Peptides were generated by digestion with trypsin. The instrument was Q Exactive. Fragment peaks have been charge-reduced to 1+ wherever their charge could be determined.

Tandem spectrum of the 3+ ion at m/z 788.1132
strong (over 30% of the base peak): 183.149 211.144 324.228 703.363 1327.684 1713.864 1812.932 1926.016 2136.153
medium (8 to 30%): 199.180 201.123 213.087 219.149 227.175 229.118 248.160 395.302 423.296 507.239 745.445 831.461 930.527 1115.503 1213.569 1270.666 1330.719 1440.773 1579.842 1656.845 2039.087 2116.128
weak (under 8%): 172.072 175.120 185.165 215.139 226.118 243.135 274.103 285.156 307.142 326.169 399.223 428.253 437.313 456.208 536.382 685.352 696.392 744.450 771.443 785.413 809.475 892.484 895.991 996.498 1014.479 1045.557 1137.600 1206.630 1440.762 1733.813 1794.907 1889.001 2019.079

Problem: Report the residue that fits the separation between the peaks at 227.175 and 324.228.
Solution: With a residue mass of 97.053, proline (P) matches the gap of 97.053.

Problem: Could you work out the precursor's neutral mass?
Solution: 2361.318 Da, calculated as (m/z − 1.00728) × 3.

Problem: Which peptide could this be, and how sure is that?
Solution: IIPLLVGSEIGPQDVKPVSGDTK
Probability correct: 99%

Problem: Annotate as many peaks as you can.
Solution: IP-CO internal (183.149), a2 (199.180), IP internal (211.144), EI-CO internal (215.139), PQ internal (226.118), b2 (227.175), EI internal (243.135), y2 (248.160), GSE internal (274.103), b3 (324.228), PLLV internal (423.296), b4 (437.313), PVSGD internal (456.208), y5 (507.239), y7-H2O (685.352), y7 (703.363), y15^2 (785.413), y8 (831.461), y9 (930.527), y10 (1045.557), y12 (1270.666), y13 (1327.684), y14 (1440.773), y16 (1656.845), y17 (1713.864), y18 (1812.932), y19 (1926.016), y20 (2039.087), y21 (2136.153)

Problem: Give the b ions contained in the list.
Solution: b2, b3 and b4.

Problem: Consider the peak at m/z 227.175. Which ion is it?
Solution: The ion b2 gives the peak at m/z 227.175; it corresponds to the first 2 residues (II), charge 1+.

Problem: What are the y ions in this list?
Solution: y2, y5, y7, y8, y9, y10, y12, y13, y14, y15, y16, y17, y18, y19, y20 and y21.